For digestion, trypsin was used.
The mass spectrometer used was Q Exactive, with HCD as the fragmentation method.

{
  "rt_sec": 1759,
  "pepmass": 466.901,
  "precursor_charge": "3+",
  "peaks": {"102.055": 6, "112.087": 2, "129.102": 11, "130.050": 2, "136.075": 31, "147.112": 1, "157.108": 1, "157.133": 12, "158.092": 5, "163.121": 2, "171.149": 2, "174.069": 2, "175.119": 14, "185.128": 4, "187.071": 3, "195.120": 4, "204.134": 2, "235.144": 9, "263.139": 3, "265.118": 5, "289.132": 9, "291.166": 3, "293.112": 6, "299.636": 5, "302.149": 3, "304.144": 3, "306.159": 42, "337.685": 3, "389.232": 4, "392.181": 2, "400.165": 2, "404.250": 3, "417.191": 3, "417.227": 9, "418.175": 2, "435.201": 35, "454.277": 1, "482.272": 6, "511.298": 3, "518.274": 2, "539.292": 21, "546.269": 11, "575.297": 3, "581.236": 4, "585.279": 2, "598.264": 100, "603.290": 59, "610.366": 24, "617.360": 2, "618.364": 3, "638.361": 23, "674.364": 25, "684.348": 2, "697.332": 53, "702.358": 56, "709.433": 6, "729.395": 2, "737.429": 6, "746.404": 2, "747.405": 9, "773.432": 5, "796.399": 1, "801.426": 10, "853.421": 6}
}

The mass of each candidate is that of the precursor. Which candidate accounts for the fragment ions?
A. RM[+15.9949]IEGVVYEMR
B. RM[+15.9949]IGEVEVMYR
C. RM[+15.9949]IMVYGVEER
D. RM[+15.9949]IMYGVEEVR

Answer: A
b and y ions with a match: 15 for A, 8 for B, 3 for C and 3 for D.

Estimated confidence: 99%
Annotated peaks:
175.119,y1
306.159,y2
435.201,y3
598.264,y4
299.636,y4²⁺
697.332,y5
796.399,y6
853.421,y7
304.144,b2
417.227,b3
546.269,b4
603.290,b5
302.149,b5²⁺
702.358,b6
801.426,b7
157.108,y1-H2O
158.092,y1-NH3
289.132,y2-NH3
417.191,y3-H2O
418.175,y3-NH3
581.236,y4-NH3
482.272,b4-CH4SO
539.292,b5-CH4SO
585.279,b5-H2O
638.361,b6-CH4SO
684.348,b6-H2O
737.429,b7-CH4SO
389.232,a3
518.274,a4
575.297,a5
674.364,a6
773.432,a7
187.071,int. EG
235.144,int. VY-CO
263.139,int. VY
265.118,int. YE-CO
293.112,int. YE
392.181,int. VYE
102.055,immonium E
112.087,immonium R-NH3
136.075,immonium Y
Probable second peptide in the scan: ALENVLSGK, charge 2, m/z 465.77; its peaks: y1 147.112, b2 185.128, y2 204.134, y3 291.166, y4 404.250, y6 617.360, y7 746.404